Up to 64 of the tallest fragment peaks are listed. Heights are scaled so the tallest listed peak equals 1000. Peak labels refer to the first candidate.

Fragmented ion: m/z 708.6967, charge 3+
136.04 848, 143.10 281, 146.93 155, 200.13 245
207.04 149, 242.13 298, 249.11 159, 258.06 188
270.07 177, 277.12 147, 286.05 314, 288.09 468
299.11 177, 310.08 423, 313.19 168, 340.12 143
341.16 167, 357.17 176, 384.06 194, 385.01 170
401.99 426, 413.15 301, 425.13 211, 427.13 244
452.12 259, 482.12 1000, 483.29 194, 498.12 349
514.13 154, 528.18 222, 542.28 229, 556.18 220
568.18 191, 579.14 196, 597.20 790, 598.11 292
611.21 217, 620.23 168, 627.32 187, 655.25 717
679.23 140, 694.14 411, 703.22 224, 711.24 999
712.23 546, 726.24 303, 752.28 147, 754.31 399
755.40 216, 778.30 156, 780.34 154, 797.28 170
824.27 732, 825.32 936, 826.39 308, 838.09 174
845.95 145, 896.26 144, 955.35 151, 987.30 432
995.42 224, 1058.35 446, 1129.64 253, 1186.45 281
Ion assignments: 146.93 y1, 310.08 y2, 425.13 y3, 482.12 y4, 597.20 y5, 299.11 y5 2+, 711.24 y6, 824.27 y7, 987.30 y8, 1058.35 y9, 1186.45 y11, 286.05 b2, 357.17 b3, 542.28 b5, 655.25 b6, 754.31 b7, 825.32 b8, 995.42 b10, 498.12 b10 2+, 579.14 y5-H2O, 694.14 y6-NH3, 556.18 y10-H2O 2+, 258.06 a2, 514.13 a5, 413.15 b8 2+ or y7 2+, 136.04 imm(Y), 483.29 y4 isotope, 598.11 y5 isotope, 712.23 y6 isotope, 755.40 b7 isotope, 826.39 b8 isotope
Proposed peptide: VWAQGIVAIGAAYLNN[+0.9840]GDYK (95%)
Elemental formula: C98H146N24O29
Precursor mass error: -0.2 ppm
Bonds covered: 17 of 19
Organism: Trichodesmium erythraeum
Neutral mass: 2123.068 Da

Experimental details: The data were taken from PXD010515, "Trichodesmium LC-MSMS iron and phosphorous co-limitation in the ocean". Sample species: Trichodesmium erythraeum IMS101. Sample conditions: strain: IMS101. The enzyme used for digestion was trypsin. MS instrument: Orbitrap Fusion. Fragment masses are of low resolution, good to about 0.5 m/z.